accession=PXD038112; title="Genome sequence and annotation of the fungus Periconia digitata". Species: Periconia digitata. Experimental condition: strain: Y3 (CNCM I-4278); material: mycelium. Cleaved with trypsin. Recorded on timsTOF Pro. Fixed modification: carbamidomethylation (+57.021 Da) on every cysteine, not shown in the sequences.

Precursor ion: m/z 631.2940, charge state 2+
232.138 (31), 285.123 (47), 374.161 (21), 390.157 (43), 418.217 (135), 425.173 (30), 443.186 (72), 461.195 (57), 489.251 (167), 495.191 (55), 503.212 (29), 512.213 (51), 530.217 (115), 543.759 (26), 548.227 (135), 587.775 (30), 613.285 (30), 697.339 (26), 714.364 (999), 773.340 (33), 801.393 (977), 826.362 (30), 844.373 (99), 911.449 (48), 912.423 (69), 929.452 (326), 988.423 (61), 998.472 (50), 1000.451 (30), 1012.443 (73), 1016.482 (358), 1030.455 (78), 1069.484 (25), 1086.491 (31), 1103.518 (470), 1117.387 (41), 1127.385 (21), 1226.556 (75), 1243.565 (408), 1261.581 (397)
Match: SASSQSPQAWGR, probability 99%
PTMs: none
Molecular formula: C52H80N18O19
Theoretical neutral mass: 1260.5847 Da
Matched intensity: 84%
Bonds covered: 9 of 11
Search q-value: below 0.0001
Fragment matches:
714.364: y6
801.393: y7
1103.518: y10
1261.581: p
1016.482: y9
929.452: y8
489.251: y4
418.217: y3
548.227: b6
530.217: b6-H2O
844.373: b9
1030.455: b10
1012.443: b10-H2O
443.186: b5-H2O
912.423: y8-NH3
461.195: b5
998.472: y9-H2O
911.449: y8-H2O
390.157: internal SSQS
773.340: b8
1086.491: y10-NH3
232.138: y2
587.775: y11++
826.362: b9-H2O
697.339: y6-NH3
374.161: internal ASSQ